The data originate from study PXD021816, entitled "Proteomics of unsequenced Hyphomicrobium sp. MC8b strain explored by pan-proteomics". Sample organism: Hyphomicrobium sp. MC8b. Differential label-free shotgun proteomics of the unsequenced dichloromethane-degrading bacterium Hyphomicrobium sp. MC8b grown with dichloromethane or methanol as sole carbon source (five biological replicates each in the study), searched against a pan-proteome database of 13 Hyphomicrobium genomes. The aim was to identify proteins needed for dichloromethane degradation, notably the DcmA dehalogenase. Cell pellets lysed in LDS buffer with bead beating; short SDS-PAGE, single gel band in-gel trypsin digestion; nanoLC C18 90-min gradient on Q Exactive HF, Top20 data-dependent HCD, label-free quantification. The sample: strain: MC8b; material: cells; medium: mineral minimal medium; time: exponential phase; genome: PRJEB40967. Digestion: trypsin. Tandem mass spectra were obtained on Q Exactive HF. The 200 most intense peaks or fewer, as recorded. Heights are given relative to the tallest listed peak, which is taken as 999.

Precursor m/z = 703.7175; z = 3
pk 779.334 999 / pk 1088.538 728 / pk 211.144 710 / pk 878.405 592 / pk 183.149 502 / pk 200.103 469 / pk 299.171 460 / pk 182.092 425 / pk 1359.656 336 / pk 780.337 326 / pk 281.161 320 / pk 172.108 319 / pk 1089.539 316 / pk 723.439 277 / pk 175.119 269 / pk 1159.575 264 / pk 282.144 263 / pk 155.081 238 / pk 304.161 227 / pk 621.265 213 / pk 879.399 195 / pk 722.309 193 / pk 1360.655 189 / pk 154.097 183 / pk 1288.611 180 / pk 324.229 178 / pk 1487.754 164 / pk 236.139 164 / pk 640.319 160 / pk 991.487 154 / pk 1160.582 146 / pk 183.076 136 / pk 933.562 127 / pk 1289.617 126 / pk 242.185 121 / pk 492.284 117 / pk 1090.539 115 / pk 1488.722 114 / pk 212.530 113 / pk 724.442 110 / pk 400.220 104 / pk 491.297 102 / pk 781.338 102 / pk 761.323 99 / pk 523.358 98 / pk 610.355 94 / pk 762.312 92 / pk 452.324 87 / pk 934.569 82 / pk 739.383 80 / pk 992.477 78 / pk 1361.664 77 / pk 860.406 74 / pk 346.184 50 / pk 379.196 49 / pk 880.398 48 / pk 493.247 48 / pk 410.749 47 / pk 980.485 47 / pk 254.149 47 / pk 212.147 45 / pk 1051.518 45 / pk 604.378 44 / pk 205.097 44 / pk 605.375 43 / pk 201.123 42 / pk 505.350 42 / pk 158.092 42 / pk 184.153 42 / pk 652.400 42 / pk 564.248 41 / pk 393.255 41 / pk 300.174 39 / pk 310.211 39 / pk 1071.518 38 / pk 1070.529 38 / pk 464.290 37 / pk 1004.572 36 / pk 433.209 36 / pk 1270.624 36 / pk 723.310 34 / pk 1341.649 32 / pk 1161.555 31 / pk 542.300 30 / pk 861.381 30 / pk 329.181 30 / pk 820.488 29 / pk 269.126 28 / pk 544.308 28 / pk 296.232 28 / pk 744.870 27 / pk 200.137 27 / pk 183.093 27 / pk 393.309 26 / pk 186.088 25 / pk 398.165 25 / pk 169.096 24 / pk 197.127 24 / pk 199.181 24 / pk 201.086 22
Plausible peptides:
  QAVPLIKAEAPLVGTGMEER (confidence 0.99)
PTMs: none
Matched intensity: 79%
Bond coverage: 16 of 19
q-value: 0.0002
Observed mass: 2108.131 Da
Order not fixed by the main ion series: Q1-A2, P4-I6
Ion assignments:
* 175.119 = y1+ +R
* 304.161 = y2+ +E
* 433.209 = y3+ +E
* 564.248 = y4+ +M
* 621.265 = y5+ +G
* 722.309 = y6+ +T
* 779.334 = y7+ +G
* 878.405 = y8+ +V
* 991.487 = y9+ +L
* 1088.538 = y10+ +P
* 1159.575 = y11+ +A
* 1288.611 = y12+ +E
* 1359.656 = y13+ +A
* 1487.754 = y14+ +K
* 200.103 = b2+ +QA
* 299.171 = b3+ +V
* 158.092 = y1-NH3+
* 761.323 = y7-H2O+
* 762.312 = y7-NH3+
* 861.381 = y8-NH3+
* 1070.529 = y10-H2O+
* 1071.518 = y10-NH3+
* 1341.649 = y13-H2O+
* 182.092 = b2-H2O+
* 183.076 = b2-NH3+
* 281.161 = b3-H2O+
* 282.144 = b3-NH3+
* 379.196 = b4-NH3+
* 491.297 = b5-H2O+
* 492.284 = b5-NH3+
* 604.378 = b6-H2O+
* 1004.572 = b10-NH3+
* 172.108 = a2+
* 169.096 = int(AP)
* 183.149 = int(PL-CO)
* 197.127 = int(VP)
* 200.137 = int(KA)
* 201.086 = int(AE)
* 211.144 = int(PL)
* 242.185 = int(IK)
* 310.211 = int(VPL)
* 324.229 = int(PLI)
* 329.181 = int(KAE)
* 400.220 = int(KAEA)
* 452.324 = int(PLIK)
* 523.358 = int(PLIKA)
* 652.400 = int(PLIKAE)
* 183.093 = b2-H2O+ isotope
* 184.153 = int(PL-CO) isotope
* 212.147 = int(PL) isotope
* 300.174 = b3+ isotope
* 723.310 = y6+ isotope
* 780.337 = y7+ isotope
* 781.338 = y7+ 2nd isotope
* 1089.539 = y10+ isotope
* 1090.539 = y10+ 2nd isotope
* 1160.582 = y11+ isotope
* 1289.617 = y12+ isotope
* 1360.655 = y13+ isotope
* 1361.664 = y13+ 2nd isotope